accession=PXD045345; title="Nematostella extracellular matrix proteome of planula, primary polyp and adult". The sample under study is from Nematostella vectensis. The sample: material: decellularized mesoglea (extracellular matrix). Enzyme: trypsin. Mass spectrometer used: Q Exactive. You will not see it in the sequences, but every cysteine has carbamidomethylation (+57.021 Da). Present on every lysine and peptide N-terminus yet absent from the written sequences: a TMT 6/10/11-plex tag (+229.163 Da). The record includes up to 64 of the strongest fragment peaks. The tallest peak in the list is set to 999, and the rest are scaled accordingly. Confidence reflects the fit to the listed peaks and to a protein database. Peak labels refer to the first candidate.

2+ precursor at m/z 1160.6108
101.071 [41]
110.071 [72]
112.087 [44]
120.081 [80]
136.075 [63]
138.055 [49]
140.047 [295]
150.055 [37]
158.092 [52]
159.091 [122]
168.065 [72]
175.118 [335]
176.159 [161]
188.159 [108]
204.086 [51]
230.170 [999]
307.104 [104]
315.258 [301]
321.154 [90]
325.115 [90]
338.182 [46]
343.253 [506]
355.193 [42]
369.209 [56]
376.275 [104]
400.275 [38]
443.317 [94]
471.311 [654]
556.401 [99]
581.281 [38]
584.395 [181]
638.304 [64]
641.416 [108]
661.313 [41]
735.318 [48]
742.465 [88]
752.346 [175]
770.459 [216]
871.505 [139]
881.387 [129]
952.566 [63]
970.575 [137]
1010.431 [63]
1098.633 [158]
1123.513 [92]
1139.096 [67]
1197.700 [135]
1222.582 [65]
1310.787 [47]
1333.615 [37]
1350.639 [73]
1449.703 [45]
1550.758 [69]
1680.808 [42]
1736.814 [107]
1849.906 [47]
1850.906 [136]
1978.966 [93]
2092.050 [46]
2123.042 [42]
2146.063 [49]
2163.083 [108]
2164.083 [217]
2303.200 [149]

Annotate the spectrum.
175.118 (y1); 338.182 (y2); 581.281 (y4); 638.304 (y5); 752.346 (y6); 881.387 (y7); 1010.431 (y8); 1123.513 (y9); 1222.582 (y10); 1350.639 (y11); 1449.703 (y12); 1550.758 (y13); 1736.814 (y15); 1849.906 (y16); 343.253 (b1); 471.311 (b2); 584.395 (b3); 641.416 (b4); 770.459 (b5); 871.505 (b6); 970.575 (b7); 1098.633 (b8); 1197.700 (b9); 1310.787 (b10); 158.092 (y1-NH3); 321.154 (y2-NH3); 735.318 (y6-NH3); 1333.615 (y11-NH3); 952.566 (b7-H2O); 315.258 (a1); 443.317 (a2); 556.401 (a3); 742.465 (a5); 101.071 (immonium Q); 112.087 (immonium R-NH3); 136.075 (immonium Y); 159.091 (immonium W); 230.170 (intact tag)

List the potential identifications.
LQLGETVQVLEENGGWYR, very high

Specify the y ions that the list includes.
y1, y2, y4, y5, y6, y7, y8, y9, y10, y11, y12, y13, y15 and y16.